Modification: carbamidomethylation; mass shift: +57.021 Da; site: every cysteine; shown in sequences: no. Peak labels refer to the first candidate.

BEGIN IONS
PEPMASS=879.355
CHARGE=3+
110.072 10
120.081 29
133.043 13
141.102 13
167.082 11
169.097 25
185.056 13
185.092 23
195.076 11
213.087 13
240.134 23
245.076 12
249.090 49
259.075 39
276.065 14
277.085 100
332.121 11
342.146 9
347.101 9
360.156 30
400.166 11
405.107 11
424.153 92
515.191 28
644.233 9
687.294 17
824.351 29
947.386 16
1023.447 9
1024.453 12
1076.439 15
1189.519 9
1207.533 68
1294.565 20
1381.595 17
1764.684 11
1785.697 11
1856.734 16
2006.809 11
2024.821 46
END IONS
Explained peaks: 687.294 y6, 824.351 y7, 1023.447 y9, 1207.533 y11, 1294.565 y12, 1381.595 y13, 1785.697 y16, 1856.734 y17, 2024.821 y19, 277.085 b2, 424.153 b3, 1189.519 y11-18, 2006.809 y19-18, 213.087 b2-64, 259.075 b2-18, 360.156 b3-64, 947.386 b9-64, 249.090 a2, 141.102 int PA-28, 167.082 int SP-18, 169.097 int PA, 185.092 int SP, 240.134 int PAA, 245.076 int DE, 276.065 int CD, 347.101 int ACD, 400.166 int PAAC, 405.107 int CDE, 515.191 int PAACD, 644.233 int PAACDE, 110.072 imm. H, 120.081 imm. F, 133.043 imm. C(cam), 1024.453 y9 iso1
Interpretation: M[Oxidation]EFSTPAACDESSPSAQHSSHDEL
How sure: probable
Alternatives: none in contention
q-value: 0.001; Taxon: Spodoptera frugiperda; Stretches of unproven order: M1-E2, S4-T5, P6-A7, C9-E11, P14-S15, A16-Q17, S19-L24

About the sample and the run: Organisms in this study: Spodoptera frugiperda and Trichoplusia ni. Experimental condition: strain: Sf21; material: cells; extract: tryptic peptides, high pH reversed-phase prefractionated; method: MaxQuant Andromeda peak list, HCD FTMS. The proteins had been digested by trypsin. Fragment peaks have been charge-reduced to 1+ wherever their charge could be determined.